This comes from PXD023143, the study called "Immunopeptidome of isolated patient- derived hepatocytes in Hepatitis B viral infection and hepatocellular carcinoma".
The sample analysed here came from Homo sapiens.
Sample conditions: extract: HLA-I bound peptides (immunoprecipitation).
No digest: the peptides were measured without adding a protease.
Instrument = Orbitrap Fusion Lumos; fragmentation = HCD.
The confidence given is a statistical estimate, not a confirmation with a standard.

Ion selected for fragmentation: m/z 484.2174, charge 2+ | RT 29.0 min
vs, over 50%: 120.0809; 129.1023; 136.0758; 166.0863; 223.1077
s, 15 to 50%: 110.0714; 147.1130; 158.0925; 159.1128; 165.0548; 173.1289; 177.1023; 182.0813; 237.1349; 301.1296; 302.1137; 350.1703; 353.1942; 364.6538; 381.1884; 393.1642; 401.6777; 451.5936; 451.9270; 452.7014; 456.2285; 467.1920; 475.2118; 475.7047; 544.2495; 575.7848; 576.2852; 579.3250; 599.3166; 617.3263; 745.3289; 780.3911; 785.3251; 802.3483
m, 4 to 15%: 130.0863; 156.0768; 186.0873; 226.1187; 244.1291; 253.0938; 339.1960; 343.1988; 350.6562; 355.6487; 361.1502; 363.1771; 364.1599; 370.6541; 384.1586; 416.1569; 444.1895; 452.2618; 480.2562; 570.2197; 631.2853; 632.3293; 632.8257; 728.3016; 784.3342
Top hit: KDHYSNGF
Probability correct: 0.99
Mods: none
Formula: C43H58N12O14
Error: +0.7 ppm
Cleavages seen: 6 of 7
From protein: F-actin-capping protein subunit alpha-1 (CAPZA1, P52907)
Residues: 133-140
Neutral mass: 966.420 Da
Residues the ladder does not order: K1-D2
What each peak is:
110.0714: H immonium
120.0809: F immonium
136.0758: Y immonium
166.0863: y1
223.1077: y2
226.1187: b2-H2O
244.1291: b2
253.0938: int DH
301.1296: int HY
353.1942: a3
363.1771: b3-H2O
364.1599: b3-NH3
364.6538: b6-NH3++
381.1884: b3
393.1642: b7-NH3++
401.6777: b7++
416.1569: int DHY
475.2118: parent-H2O++
475.7047: parent-NH3++
544.2495: b4
570.2197: y5-NH3
631.2853: b5
728.3016: b6-NH3
745.3289: b6
784.3342: b7-H2O
785.3251: b7-NH3
802.3483: b7